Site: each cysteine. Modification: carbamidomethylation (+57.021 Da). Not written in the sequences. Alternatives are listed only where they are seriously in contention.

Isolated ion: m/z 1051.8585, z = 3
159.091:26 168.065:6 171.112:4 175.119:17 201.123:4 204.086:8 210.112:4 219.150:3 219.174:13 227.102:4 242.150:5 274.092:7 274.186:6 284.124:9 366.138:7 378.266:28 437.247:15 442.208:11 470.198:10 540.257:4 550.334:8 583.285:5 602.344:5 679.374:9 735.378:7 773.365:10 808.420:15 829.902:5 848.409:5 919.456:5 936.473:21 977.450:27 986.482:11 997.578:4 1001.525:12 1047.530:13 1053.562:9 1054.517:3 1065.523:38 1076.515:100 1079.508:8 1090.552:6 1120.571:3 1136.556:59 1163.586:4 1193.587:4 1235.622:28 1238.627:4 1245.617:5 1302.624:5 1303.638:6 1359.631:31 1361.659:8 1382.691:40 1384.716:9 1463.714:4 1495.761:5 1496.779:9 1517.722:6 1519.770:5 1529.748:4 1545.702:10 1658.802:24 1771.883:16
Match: [Gln->pyro-Glu]-QAMLGQVHEVPEGWLIFVAEQEELYVR
Conf.: confident
Theoretical neutral mass: 3152.5641 Da | Matched intensity: 69% | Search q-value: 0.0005 | Protein match: Collagen alpha-1(XVIII) chain (COL18A1, P39060) | Residues: 1452-1478 | Taxon: Homo sapiens | Residues whose order the peaks leave open: Q1-H8, P11-E12
Peak labels:
175.119	y1
274.186	y2
437.247	y3
550.334	y4
679.374	y5
808.420	y6
936.473	y7
1065.523	y8
1136.556	y9
1235.622	y10
1382.691	y11
1495.761	y12
848.409	b8
977.450	b9
1076.515	b10
1302.624	b12
1359.631	b13
1545.702	b14
773.365	b14^2+
1658.802	b15
829.902	b15^2+
1771.883	b16
919.456	y7-NH3
1517.722	a14
171.112	int(LG)
227.102	int(PE)
284.124	int(PEG)
583.285	int(PEGWL)
159.091	immonium W
1303.638	b12 iso1

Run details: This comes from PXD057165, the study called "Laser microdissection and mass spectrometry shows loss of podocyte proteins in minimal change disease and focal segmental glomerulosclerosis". Sample source (organism): Homo sapiens. The sample: material: kidney glomeruli (laser-microdissected, FFPE biopsy); clinical group: membranous nephropathy. The proteins had been digested by trypsin. Analysis was carried out on Q Exactive.